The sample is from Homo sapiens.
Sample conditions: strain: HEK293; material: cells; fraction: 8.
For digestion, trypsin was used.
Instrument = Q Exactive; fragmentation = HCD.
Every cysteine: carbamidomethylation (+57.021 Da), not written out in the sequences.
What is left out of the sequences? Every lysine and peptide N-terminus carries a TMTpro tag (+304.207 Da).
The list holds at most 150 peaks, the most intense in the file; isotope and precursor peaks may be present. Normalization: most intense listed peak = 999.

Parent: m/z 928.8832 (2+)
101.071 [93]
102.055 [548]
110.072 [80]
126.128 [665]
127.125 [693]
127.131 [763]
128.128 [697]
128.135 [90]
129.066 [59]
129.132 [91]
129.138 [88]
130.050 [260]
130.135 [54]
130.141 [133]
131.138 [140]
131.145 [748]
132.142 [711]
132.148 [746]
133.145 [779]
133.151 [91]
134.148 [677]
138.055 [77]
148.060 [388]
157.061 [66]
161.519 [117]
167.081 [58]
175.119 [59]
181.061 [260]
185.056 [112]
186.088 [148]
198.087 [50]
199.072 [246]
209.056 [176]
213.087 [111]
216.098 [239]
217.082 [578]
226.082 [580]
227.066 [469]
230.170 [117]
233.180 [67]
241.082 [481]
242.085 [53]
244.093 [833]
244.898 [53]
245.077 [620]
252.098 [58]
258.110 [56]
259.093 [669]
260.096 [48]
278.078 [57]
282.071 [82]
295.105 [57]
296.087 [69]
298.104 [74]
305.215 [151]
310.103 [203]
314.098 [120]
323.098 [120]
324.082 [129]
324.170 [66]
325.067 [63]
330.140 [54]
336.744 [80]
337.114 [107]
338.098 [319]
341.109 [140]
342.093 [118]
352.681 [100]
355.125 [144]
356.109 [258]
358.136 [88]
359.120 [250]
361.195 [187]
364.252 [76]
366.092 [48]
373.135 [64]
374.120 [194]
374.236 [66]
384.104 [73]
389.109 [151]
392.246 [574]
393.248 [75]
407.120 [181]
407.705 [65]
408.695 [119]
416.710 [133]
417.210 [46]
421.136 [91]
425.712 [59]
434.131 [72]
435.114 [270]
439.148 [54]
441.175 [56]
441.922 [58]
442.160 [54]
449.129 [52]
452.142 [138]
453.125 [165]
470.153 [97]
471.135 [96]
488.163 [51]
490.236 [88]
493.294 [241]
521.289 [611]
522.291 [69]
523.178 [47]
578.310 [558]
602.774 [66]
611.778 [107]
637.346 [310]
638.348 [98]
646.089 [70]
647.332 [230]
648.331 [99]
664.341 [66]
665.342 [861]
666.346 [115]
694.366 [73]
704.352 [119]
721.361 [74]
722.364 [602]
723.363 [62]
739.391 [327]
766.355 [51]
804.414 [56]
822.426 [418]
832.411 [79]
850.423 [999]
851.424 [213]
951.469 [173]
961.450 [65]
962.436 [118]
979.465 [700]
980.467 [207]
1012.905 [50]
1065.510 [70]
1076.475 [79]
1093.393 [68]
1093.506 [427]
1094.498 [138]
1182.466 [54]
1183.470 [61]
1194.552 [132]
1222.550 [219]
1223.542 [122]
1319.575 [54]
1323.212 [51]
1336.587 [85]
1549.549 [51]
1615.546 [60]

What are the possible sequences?
#1 SEGSGQENENEDEE [0.99]

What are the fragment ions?
850.423: b6, 665.342: b4, 133.145: reporter, 127.131: reporter, 131.145: reporter, 132.148: reporter, 132.142: reporter, 979.465: b7, 128.128: reporter, 127.125: reporter, 134.148: reporter, 259.093: y2-18, 126.128: reporter, 521.289: b2, 722.364: b5, 392.246: b1, 578.310: b3, 102.055: imm(E), 1093.506: b8, 822.426: a6, 148.060: y1, 637.346: a4, 130.050: y1-18, 359.120: int NED, 493.294: a2, 647.332: b4-18, 1222.550: b9, 851.424: b6+i, 980.467: b7+i, 374.120: y3-18, 951.469: a7, 305.215: cleaved tag, 355.125: int ENE-18, 131.138: reporter, 341.109: int NED-18, 130.141: reporter, 1194.552: a9, 704.352: b5-18, 962.436: b7-17, 666.346: b4+i, 648.331: b4-18+i, 638.348: a4+i, 101.071: imm(Q), 133.151: reporter, 129.132: reporter, 128.135: reporter, 358.136: int NEN, 129.138: reporter, 1336.587: b10, 832.411: b6-18, 1076.475: b8-17, 364.252: a1, 393.248: b1+i, 694.366: a5, 1065.510: a8, 522.291: b2+i, 961.450: b7-18, 373.135: int ENE, 723.363: b5+i, 1319.575: b10-17, 130.135: reporter, 330.140: int GSGQ, 488.163: int ENED, 260.096: y2-18+i